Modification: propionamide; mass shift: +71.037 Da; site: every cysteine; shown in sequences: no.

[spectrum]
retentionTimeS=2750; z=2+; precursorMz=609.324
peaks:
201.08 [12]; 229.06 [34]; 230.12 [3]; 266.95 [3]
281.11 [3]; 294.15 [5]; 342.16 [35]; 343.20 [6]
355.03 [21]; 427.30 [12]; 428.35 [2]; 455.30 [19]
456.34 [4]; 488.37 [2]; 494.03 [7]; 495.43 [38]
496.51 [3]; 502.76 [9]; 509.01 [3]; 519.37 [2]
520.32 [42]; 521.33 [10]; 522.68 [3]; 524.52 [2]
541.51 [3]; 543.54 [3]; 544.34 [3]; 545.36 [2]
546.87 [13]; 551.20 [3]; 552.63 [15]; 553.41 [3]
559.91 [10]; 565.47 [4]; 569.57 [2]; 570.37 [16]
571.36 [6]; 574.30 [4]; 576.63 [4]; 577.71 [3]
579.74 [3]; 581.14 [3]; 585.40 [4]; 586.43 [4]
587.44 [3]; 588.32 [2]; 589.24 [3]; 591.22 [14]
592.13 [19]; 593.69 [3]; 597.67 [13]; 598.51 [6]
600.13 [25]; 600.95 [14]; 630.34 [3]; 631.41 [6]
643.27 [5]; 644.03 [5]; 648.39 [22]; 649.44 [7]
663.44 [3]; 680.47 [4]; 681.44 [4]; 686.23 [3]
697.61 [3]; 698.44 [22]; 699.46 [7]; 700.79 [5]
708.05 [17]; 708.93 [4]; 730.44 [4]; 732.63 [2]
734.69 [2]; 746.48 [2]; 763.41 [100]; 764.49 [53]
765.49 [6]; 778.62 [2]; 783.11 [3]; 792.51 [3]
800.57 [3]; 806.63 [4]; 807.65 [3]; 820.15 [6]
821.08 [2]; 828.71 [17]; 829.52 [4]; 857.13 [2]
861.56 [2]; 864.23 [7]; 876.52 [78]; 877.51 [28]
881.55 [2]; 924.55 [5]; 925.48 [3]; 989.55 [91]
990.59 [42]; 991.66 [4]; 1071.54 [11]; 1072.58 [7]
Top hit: VELIDQPEFK (confidence 99%)
Chemical formula: C56H88N12O18; Intensity explained: 68%; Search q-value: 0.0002; Precursor neutral mass: 1216.633 Da; Order not shown by the fragments: P7-E8
Fragment annotation: y2 at 294.15 | y4 at 520.32 | y5 at 648.39 | y6 at 763.41 | y7 at 876.52 | y8 at 989.55 | y8++ at 495.43 | y9++ at 559.91 | b2 at 229.06 | b3 at 342.16 | b4 at 455.30 | b5 at 570.37 | b6 at 698.44 | b8 at 924.55 | b9 at 1071.54 | y5-H2O at 630.34 | b6-H2O at 680.47 | b6-NH3 at 681.44 | a2 at 201.08 | a4 at 427.30 | p-H2O++ at 600.13 | b4 M+1 at 456.34 | y4 M+1 at 521.33 | b5 M+1 at 571.36 | y5 M+1 at 649.44 | b6 M+1 at 699.46 | y6 M+1 at 764.49 | y7 M+1 at 877.51 | b8 M+1 at 925.48 | y8 M+1 at 990.59 | b9 M+1 at 1072.58

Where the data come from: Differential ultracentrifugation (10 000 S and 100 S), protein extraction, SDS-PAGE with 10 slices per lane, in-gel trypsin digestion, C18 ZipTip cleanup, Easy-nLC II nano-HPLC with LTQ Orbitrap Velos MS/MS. Enzyme: trypsin. Instrument: LTQ Orbitrap Velos (fragmentation by CID). Fragments were measured at unit resolution, so match them within 0.5 m/z.